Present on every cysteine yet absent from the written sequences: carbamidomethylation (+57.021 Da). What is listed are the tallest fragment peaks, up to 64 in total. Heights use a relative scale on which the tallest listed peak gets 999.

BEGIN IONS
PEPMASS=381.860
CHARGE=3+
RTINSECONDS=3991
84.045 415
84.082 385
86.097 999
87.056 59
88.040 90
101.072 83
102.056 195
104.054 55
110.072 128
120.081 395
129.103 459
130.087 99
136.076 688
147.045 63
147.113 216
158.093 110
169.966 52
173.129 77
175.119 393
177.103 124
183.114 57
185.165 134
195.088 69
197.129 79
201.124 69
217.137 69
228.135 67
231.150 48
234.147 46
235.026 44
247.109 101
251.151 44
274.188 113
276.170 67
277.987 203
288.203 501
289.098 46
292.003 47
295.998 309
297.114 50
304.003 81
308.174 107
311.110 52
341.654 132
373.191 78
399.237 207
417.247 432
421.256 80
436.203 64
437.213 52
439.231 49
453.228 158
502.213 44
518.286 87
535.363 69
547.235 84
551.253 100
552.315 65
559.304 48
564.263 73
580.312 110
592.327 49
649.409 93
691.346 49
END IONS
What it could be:
#1 KFCQYEIR - 99%
Calculated monoisotopic mass: 1142.5543 Da; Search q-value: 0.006; From protein: Phosphatidylethanolamine N-methyltransferase (CHO2, P05374); Protein positions: 156-163; Taxon: Saccharomyces cerevisiae; Neutral mass: 1142.558 Da
Fragment ions: {"y1": 175.119, "y2": 288.203, "y3": 417.247, "y4": 580.312, "b2": 276.170, "b3": 436.203, "b4": 564.263, "y1-NH3": 158.093, "y3-H2O": 399.237, "y5-NH3": 691.346, "b4-NH3": 547.235, "int. CQ": 289.098, "imm(E-H2O)": 84.045, "imm(K-NH3)": 84.082, "imm(L/I)": 86.097, "imm(Q)": 101.072, "imm(E)": 102.056, "imm(F)": 120.081, "imm(Y)": 136.076}

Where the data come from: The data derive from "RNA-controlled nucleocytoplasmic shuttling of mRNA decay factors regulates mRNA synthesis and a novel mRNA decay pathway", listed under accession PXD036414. The sample was taken from Saccharomyces cerevisiae. FLAG-tagged Xrn1 interactome affinity purified from yeast, separated by SDS-PAGE, in-gel trypsin digestion, LC-MS/MS on Q Exactive. Experimental condition: treatment: anti-FLAG pull-down (bait Xrn1-FLAG); extract: SDS-PAGE in-gel tryptic digest. Digestion protease: trypsin. MS instrument: Q Exactive | fragmentation: HCD.